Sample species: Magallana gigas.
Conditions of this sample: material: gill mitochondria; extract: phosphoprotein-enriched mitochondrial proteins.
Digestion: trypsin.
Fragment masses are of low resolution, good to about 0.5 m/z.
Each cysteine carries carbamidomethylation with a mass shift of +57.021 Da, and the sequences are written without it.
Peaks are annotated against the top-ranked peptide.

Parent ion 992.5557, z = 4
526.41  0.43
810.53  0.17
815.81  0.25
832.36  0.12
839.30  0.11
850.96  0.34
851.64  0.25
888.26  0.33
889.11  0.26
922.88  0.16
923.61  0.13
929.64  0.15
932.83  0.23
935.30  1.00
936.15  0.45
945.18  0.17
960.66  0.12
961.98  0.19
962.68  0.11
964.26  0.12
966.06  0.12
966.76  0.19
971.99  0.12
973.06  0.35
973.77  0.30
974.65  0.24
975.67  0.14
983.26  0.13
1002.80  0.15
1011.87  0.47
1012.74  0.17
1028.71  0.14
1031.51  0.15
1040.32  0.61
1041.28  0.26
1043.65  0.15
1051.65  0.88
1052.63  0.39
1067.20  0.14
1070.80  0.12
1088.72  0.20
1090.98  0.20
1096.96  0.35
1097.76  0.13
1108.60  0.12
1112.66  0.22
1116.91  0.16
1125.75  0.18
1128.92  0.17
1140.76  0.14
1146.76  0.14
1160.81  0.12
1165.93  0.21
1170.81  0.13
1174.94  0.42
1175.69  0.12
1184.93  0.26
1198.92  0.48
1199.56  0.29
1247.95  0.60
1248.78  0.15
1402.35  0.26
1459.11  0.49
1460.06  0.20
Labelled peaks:
1051.65 → y11
526.41 → y11++
850.96 → y17++
932.83 → y18++
983.26 → y19++
1011.87 → y20++
1040.32 → y21++
1096.96 → y22++
1174.94 → y24++
888.26 → y27+++
973.77 → b20++
1247.95 → b25++
1402.35 → b28++
1459.11 → b29++
1043.65 → b22-H2O++
1160.81 → b24-H2O++
Plausible peptides:
- LTNAELTGGTFSLSNIGVIGGTYARPVILPPEVAIGALGK, probability 90%
Mods: none | Chemical formula: C180H296N46O54 | Precursor error: +2.7 ppm | Share of listed intensity explained: 38% | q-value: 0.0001 | Observed mass: 3966.194 Da | Order not fixed by the main ion series: L1-L13, S14-I16, G17-V18, A24-R25, P26-I28, P30-K40